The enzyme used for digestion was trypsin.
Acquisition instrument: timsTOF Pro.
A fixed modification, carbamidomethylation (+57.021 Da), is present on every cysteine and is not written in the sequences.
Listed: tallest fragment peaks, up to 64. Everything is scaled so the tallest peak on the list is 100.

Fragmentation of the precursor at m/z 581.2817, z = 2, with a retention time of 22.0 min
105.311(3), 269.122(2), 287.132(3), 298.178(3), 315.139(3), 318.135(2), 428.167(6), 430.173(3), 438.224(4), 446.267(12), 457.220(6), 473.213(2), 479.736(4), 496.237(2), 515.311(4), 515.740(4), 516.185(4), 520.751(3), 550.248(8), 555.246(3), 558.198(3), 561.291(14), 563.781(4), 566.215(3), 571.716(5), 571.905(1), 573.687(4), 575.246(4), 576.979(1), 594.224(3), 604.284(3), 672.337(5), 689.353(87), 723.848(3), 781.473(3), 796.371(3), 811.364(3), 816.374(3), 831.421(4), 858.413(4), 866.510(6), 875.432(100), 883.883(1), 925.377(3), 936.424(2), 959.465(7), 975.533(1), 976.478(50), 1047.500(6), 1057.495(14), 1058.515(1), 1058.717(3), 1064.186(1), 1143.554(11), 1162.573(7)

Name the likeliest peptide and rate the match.
NATWQDITGR
Certainty: firm, 99%

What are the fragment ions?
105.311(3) unknown, 269.122(2) b3-H2O, 287.132(3) b3, 298.178(3) unknown, 315.139(3) unknown, 318.135(2) unknown, 428.167(6) unknown, 430.173(3) unknown, 438.224(4) y7(2+), 446.267(12) y4, 457.220(6) unknown, 473.213(2) b4, 479.736(4) y8-H2O(2+), 496.237(2) unknown, 515.311(4) unknown, 515.740(4) y9-NH3(2+), 516.185(4) unknown, 520.751(3) unknown, 550.248(8) unknown, 555.246(3) unknown, 558.198(3) unknown, 561.291(14) y5, 563.781(4) unknown, 566.215(3) unknown, 571.716(5) unknown, 571.905(1) unknown, 573.687(4) unknown, 575.246(4) unknown, 576.979(1) unknown, 594.224(3) unknown, 604.284(3) unknown, 672.337(5) y6-NH3, 689.353(87) y6, 723.848(3) unknown, 781.473(3) unknown, 796.371(3) unknown, 811.364(3) b7-H2O, 816.374(3) unknown, 831.421(4) unknown, 858.413(4) y7-NH3, 866.510(6) unknown, 875.432(100) y7, 883.883(1) unknown, 925.377(3) unknown, 936.424(2) unknown, 959.465(7) y8-NH3, 975.533(1) unknown, 976.478(50) y8, 1047.500(6) y9, 1057.495(14) unknown, 1058.515(1) unknown, 1058.717(3) unknown, 1064.186(1) unknown, 1143.554(11) unknown, 1162.573(7) unknown

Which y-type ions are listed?
y4, y5, y6, y7, y8 and y9.

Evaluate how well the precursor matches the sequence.
Referenced to the computed m/z of 581.2860, the error is -7.4 ppm.

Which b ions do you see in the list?
b3 and b4.